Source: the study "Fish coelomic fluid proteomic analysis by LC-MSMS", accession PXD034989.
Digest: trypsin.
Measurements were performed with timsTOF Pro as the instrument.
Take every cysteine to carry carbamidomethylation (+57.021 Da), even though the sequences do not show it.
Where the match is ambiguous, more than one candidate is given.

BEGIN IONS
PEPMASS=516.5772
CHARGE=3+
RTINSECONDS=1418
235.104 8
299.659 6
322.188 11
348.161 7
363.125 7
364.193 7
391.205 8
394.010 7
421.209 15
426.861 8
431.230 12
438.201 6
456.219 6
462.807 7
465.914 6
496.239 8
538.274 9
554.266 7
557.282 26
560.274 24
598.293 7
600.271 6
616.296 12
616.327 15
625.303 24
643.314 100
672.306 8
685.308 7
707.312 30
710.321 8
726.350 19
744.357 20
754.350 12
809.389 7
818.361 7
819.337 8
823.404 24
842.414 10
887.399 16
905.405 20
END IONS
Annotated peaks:
* 235.104 = internal-SF
* 322.188 = b3
* 391.205 = b4-H2O
* 421.209 = b8^2
* 431.230 = y3
* 538.274 = b5-H2O
* 560.274 = y4
* 625.303 = b6-H2O
* 643.314 = b6
* 707.312 = y5
* 744.357 = y6-CH4SO
* 823.404 = b8-H2O
* 887.399 = y7-H2O
* 905.405 = y7
Proposed peptides:
* AHISFSPTM[+15.9949]EQQR (0.90)
Error: -6.5 ppm
Explained intensity: 58%
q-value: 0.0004
Protein: Inter-alpha-trypsin inhibitor heavy chain H3 (LOC116035245, A0A8C9YZJ4)
Observed mass: 1546.710 Da